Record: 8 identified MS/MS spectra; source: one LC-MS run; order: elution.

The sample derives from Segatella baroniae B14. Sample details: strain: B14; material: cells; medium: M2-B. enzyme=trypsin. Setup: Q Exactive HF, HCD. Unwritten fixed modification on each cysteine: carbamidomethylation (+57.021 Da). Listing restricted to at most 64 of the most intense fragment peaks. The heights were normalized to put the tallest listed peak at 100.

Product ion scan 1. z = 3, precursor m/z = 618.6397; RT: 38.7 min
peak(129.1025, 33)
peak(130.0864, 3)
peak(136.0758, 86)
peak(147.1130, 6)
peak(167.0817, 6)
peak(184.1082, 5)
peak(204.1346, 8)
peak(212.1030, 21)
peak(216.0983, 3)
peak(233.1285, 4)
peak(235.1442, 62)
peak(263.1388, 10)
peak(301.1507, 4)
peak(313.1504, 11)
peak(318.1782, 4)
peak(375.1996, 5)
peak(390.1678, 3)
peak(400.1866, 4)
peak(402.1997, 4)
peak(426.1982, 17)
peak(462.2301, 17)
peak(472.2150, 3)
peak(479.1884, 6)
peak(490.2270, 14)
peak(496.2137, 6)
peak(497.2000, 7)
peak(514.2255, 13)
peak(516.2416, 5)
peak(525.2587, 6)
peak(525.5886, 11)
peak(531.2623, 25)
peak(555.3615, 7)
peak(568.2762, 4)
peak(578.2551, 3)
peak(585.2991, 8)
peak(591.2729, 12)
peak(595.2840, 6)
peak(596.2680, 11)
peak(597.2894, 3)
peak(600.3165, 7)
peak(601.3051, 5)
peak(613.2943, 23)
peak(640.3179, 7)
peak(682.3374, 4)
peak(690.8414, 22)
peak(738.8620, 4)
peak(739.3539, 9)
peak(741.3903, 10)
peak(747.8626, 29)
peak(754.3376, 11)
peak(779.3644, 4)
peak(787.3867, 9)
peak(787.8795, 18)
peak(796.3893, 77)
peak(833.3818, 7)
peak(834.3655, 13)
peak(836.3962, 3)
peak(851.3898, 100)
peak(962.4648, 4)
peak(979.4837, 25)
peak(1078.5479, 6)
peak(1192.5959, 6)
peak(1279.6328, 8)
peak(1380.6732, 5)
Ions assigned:
mz,ion
851.3898,y8
136.0758,Y immonium
796.3893,y15^2
235.1442,a2
129.1025,y1-H2O
747.8626,y14^2
531.2623,y10-NH3^2
979.4837,y9
613.2943,int. PNTSNV
690.8414,y13^2
212.1030,int. PN
787.8795,y15-NH3^2
462.2301,y5
426.1982,y8^2
834.3655,y8-NH3
514.2255,int. PNTSN
591.2729,y6
313.1504,int. PNT
754.3376,y7
263.1388,b2
787.3867,y15-H2O^2
739.3539,y14-NH3^2
204.1346,y2
1279.6328,y12
640.3179,y12^2
833.3818,y8-H2O
147.1130,y1
1078.5479,y10
1192.5959,y11
375.1996,y4
184.1082,int. PN-CO
1380.6732,y13
402.1997,int. TSNV
738.8620,y14-H2O^2
962.4648,y9-NH3
301.1507,y3-NH3
318.1782,y3
130.0864,y1-NH3
216.0983,int. NT
390.1678,int. PYE
Likeliest peptide: VYPNTSNVKPYESGNGK (99%)
Mods: none

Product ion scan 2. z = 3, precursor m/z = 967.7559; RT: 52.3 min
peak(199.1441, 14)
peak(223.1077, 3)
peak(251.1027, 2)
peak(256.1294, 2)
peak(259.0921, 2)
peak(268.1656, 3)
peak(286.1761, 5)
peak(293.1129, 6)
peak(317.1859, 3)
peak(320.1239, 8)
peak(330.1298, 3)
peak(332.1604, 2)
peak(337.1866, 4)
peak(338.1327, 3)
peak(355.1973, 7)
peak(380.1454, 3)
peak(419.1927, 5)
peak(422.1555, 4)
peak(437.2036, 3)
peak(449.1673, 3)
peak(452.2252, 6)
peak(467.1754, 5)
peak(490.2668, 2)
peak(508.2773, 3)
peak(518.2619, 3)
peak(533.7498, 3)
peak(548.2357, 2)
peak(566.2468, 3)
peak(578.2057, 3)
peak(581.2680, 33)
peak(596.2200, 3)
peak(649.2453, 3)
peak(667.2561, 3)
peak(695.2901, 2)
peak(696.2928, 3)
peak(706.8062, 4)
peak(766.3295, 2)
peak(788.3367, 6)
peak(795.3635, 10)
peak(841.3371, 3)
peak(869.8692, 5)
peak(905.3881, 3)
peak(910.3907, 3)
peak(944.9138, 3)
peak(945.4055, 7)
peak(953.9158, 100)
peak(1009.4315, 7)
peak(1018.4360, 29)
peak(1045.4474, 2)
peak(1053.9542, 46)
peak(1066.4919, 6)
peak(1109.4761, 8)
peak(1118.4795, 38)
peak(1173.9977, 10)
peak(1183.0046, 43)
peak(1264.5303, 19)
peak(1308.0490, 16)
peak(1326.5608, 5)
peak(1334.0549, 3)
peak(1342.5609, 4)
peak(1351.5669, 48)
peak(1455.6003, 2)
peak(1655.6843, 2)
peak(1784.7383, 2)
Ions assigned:
mz,ion
953.9158,y16^2
1351.5669,y23^2
1053.9542,y18^2
1183.0046,y20^2
1118.4795,y19^2
581.2680,y4
1018.4360,y17^2
1264.5303,y21^2
1308.0490,y22^2
199.1441,b2
795.3635,y6
1173.9977,y20-H2O^2
320.1239,int. SSY-H2O
1109.4761,y19-H2O^2
1009.4315,y17-H2O^2
945.4055,y16-NH3^2
355.1973,b4-H2O
452.2252,y3
293.1129,int. YE
1066.4919,y8
788.3367,y13^2
286.1761,b3
467.1754,int. SSYE
869.8692,y14^2
422.1555,int. YEE
1342.5609,y23-H2O^2
706.8062,y12^2
533.7498,y8^2
518.2619,b5-H2O
437.2036,int. VSSY
268.1656,b3-H2O
223.1077,int. SY-CO
905.3881,y15^2
330.1298,int. EEA
338.1327,int. SSY
696.2928,y5
944.9138,y16-H2O^2
910.3907,y7
380.1454,int. SYE
259.0921,int. EE
332.1604,int. PAY
1045.4474,y18-NH3^2
251.1027,int. SY
Likeliest peptide: VVSSYEEAEPAYYSGSDRDVDEYNR isolated at M+1 (99%)
Mods: none

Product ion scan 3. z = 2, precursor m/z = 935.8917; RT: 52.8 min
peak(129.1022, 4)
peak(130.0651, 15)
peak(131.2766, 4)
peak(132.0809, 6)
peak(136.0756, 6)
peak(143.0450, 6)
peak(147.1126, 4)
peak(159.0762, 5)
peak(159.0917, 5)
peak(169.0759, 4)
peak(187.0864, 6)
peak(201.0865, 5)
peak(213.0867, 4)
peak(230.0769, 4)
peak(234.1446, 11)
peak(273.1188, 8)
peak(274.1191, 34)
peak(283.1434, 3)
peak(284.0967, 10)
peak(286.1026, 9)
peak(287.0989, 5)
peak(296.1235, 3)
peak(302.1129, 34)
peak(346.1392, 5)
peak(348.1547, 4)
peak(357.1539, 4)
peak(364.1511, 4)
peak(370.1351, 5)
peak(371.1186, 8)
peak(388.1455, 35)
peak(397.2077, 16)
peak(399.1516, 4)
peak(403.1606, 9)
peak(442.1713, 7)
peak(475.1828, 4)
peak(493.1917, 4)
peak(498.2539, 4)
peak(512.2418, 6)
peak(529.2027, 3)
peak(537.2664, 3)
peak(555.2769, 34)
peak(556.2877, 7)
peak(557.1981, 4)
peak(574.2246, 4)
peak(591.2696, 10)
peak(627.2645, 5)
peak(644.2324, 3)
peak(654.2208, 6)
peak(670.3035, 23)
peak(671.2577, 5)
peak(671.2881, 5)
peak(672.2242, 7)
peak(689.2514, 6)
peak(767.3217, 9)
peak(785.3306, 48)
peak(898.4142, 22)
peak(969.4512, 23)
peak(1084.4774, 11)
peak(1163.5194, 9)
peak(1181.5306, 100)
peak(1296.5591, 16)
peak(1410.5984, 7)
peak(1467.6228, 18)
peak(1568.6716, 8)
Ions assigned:
mz,ion
1181.5306,y11
785.3306,y7
388.1455,int. TGND
274.1191,a2
555.2769,y5
302.1129,b2
670.3035,y6
969.4512,y9
898.4142,y8
1467.6228,y14
1296.5591,y12
397.2077,y3
234.1446,y2
1084.4774,y10
591.2696,y11^2
1163.5194,y11-H2O
403.1606,b3
767.3217,y7-H2O
1568.6716,y15
273.1188,int. TGN
442.1713,b4-H2O
1410.5984,y13
672.2242,b6-NH3
136.0756,Y immonium
689.2514,b6
159.0917,W immonium
627.2645,int. PDAIDD
159.0762,int. TG
287.0989,int. GND
498.2539,y4
399.1516,int. DPDA
230.0769,int. ND
557.1981,b5-NH3
213.0867,int. DP
574.2246,b5
147.1126,y1
129.1022,y1-H2O
537.2664,y5-H2O
Likeliest peptide: DWTGNDPDAIDDGTYSK isolated at M+1 (99%)
Mods: none

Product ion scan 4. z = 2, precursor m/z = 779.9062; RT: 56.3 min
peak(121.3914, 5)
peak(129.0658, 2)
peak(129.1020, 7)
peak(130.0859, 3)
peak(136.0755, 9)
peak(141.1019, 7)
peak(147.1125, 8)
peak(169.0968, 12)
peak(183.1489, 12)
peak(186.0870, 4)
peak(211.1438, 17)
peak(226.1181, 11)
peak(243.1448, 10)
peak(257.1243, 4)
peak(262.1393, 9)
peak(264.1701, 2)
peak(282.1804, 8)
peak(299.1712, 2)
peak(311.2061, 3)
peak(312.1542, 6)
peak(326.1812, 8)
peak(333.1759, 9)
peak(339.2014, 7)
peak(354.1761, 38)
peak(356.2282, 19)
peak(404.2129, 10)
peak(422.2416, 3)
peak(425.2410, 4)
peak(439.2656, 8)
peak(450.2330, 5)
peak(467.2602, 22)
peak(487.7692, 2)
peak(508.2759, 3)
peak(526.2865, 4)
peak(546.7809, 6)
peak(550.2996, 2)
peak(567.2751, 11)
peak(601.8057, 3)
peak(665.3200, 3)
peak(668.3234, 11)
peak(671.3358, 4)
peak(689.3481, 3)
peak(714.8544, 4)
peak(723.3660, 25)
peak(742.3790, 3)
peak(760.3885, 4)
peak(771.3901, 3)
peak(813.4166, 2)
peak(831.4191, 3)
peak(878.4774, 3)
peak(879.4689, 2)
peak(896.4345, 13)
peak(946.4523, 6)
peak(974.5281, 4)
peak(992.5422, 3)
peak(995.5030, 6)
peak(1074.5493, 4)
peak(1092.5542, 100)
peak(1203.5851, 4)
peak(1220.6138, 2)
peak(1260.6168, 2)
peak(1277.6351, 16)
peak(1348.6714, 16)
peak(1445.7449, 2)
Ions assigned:
mz,ion
1092.5542,y10
354.1761,int. PAGQ
723.3660,y14^2
467.2602,b5
211.1438,b2
1277.6351,y12
1348.6714,y13
896.4345,y8
169.0968,int. PA
183.1489,a2
668.3234,y6
567.2751,y5
226.1181,int. QP
404.2129,y4
262.1393,y2
136.0755,Y immonium
333.1759,y3
439.2656,a5
282.1804,b3
147.1125,y1
339.2014,b4
141.1019,int. PA-CO
129.1020,y1-H2O
995.5030,y9
546.7809,y10^2
312.1542,int. PVD
450.2330,b5-NH3
714.8544,y14-NH3^2
1203.5851,y11-NH3
425.2410,int. PVDL
526.2865,int. PVDLT
974.5281,b10-H2O
186.0870,int. GQ
1074.5493,y10-H2O
257.1243,int. AGQ
130.0859,y1-NH3
689.3481,int. PVDLTY
992.5422,b10
601.8057,y11-H2O^2
311.2061,a4
771.3901,parent-NH3^2
1220.6138,y11
129.0658,int. AG
1260.6168,y12-NH3
264.1701,b3-H2O
550.2996,int. PAGQPV
Likeliest peptide: LPAGQPVDLTYAADK (99%)
Mods: none

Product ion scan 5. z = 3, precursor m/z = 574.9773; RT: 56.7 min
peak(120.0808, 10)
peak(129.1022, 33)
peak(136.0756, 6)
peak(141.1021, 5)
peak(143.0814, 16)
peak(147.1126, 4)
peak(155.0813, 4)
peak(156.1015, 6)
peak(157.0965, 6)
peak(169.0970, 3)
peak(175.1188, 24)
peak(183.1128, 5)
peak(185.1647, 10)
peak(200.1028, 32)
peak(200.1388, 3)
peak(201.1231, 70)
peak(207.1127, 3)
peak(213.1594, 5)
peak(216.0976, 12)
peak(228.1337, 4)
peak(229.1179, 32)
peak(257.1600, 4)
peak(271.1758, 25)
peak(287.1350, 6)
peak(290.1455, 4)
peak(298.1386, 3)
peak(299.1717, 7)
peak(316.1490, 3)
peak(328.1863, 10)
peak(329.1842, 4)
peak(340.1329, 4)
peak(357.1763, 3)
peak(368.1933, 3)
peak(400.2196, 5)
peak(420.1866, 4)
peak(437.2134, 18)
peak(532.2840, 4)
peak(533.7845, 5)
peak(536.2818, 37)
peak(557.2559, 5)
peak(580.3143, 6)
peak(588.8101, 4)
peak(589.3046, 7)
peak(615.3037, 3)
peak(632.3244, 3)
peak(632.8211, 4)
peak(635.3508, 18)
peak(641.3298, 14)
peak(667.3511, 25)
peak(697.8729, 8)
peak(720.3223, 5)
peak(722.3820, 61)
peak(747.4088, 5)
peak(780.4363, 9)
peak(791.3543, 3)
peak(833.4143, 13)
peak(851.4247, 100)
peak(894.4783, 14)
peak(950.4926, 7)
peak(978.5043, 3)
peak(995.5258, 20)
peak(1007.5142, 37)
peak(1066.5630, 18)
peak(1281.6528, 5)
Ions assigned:
mz,ion
201.1231,a2
229.1179,b2
667.3511,y5
175.1188,y1
995.5258,y8
1066.5630,y9
894.4783,y7
641.3298,y11^2
328.1863,b3
780.4363,y6
697.8729,y12^2
589.3046,y10-NH3^2
136.0756,Y immonium
580.3143,y4
287.1350,int. SQA
1281.6528,y11
400.2196,int. LSQA
533.7845,y9^2
747.4088,y13^2
329.1842,int. LSQ
588.8101,y10-H2O^2
632.8211,y11-NH3^2
632.3244,y11-H2O^2
978.5043,y8-NH3
Likeliest peptide: DIVLSQATNISNYKR isolated at M+1 (99%)
Mods: none

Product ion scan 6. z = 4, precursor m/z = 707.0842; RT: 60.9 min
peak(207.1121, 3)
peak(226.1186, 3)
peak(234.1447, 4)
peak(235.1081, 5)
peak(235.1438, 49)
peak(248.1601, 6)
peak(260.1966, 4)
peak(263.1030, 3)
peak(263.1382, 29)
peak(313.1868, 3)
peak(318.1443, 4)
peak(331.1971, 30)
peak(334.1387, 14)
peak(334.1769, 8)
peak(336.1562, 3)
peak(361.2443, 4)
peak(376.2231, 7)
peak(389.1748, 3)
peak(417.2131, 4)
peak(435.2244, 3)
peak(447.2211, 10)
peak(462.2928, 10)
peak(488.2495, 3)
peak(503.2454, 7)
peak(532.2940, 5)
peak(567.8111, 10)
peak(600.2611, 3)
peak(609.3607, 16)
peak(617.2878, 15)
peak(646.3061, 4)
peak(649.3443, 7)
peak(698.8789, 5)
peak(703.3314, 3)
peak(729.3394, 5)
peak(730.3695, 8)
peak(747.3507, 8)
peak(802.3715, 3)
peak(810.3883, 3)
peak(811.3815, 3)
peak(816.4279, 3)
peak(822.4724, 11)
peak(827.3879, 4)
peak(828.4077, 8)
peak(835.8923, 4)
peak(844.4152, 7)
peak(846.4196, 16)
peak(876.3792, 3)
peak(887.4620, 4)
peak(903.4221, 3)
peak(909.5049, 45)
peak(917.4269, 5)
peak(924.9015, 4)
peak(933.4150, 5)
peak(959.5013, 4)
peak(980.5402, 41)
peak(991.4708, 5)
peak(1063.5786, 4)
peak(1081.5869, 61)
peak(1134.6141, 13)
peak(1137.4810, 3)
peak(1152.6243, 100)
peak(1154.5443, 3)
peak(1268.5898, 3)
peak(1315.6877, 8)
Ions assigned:
mz,ion
331.1971,y3
846.4196,b8
617.2878,y6
747.3507,b7
828.4077,b8-H2O
730.3695,y7
844.4152,y8
503.2454,y5
933.4150,y16^2
729.3394,b7-H2O
917.4269,b16^2
835.8923,b15^2
959.5013,b9
234.1447,y2
827.3879,y8-NH3
924.9015,y16-NH3^2
646.3061,b6
313.1868,y3-H2O
703.3314,y12^2
600.2611,y6-NH3
1154.5443,y10
1268.5898,y11
Likeliest peptide: ATTDKETVINMTNHNYFNLNGDPSK isolated at M+1 (99%)
Mods: none

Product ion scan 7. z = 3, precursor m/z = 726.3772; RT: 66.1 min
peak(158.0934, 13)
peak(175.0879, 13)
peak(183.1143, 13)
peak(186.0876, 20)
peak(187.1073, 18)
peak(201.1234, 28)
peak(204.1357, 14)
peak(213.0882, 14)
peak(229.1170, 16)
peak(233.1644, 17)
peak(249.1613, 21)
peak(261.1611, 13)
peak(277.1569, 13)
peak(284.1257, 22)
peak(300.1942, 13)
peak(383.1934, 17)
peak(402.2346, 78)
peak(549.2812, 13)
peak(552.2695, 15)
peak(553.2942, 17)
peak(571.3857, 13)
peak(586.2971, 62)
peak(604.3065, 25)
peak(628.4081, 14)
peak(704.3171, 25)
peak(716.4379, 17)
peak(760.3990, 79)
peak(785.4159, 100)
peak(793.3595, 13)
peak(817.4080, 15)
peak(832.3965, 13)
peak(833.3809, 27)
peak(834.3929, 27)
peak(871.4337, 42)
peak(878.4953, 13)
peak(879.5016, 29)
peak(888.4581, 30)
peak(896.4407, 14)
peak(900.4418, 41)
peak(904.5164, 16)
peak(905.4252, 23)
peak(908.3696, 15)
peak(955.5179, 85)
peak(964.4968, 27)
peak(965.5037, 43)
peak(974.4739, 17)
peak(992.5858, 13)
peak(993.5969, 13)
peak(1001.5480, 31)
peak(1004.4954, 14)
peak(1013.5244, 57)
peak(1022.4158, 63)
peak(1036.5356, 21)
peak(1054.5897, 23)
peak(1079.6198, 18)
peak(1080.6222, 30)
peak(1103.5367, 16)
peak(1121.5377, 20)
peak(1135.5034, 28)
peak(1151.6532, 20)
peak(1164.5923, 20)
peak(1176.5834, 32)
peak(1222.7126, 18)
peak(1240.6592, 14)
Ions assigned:
mz,ion
760.3990,y7
402.2346,y4
586.2971,y5-H2O
1013.5244,b10
871.4337,y8-NH3
900.4418,b9
1176.5834,b11
1001.5480,y9
888.4581,y8
704.3171,b7
604.3065,y5
186.0876,b2
1164.5923,y10
187.1073,y2-NH3
204.1357,y2
158.0934,a2
Likeliest peptide: NASTSKDPVLYIQGVW[Oxidation]PTGK (90%)
Mods: oxidation on W16

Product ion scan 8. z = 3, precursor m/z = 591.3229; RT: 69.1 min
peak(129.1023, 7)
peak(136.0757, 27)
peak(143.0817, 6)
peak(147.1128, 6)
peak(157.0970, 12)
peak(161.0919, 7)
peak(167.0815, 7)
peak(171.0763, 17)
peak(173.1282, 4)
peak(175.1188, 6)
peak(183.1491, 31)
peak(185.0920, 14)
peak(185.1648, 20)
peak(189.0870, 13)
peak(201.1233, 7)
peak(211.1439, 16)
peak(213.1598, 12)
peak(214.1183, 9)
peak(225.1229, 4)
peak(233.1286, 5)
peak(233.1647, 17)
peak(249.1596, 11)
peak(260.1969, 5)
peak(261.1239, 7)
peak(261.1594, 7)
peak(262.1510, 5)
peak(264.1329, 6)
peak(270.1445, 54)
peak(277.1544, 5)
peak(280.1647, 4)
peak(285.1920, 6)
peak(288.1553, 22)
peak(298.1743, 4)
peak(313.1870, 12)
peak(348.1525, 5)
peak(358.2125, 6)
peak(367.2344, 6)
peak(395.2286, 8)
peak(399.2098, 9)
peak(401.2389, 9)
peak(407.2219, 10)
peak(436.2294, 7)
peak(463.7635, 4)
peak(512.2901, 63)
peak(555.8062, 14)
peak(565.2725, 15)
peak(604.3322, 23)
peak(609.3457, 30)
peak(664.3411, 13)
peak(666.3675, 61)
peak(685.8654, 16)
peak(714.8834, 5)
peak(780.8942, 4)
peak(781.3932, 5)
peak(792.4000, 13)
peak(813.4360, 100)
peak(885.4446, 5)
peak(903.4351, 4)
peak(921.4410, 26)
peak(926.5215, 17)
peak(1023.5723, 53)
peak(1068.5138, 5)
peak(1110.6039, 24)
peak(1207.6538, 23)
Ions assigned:
mz,ion
813.4360,y7
512.2901,y4
666.3675,y6
270.1445,b3-H2O
1023.5723,y9
183.1491,int. PI-CO
609.3457,y5
136.0757,Y immonium
1110.6039,y10
604.3322,y11^2
1207.6538,y11
288.1553,b3
185.1648,int. VL-CO
171.0763,b2-H2O
926.5215,y8
233.1647,int. IF-CO
685.8654,y12^2
211.1439,int. PI
185.0920,int. PS
555.8062,y10^2
189.0870,b2
213.1598,int. VL
157.0970,int. PS-CO
249.1596,int. LY-CO
407.2219,y7^2
399.2098,y3
401.2389,b4
395.2286,int. PSPI
161.0919,a2
201.1233,int. TV
261.1594,int. IF
167.0815,int. PS-H2O
261.1239,int. YP
175.1188,y1
358.2125,int. PIF
233.1286,int. YP-CO
277.1544,int. LY
262.1510,y2
348.1525,int. YPS
298.1743,int. SPI
280.1647,int. SPI-H2O
173.1282,int. TV-CO
463.7635,y8^2
Likeliest peptide: STVLYPSPIFGPIHSR isolated at M+1 (99%)
Mods: none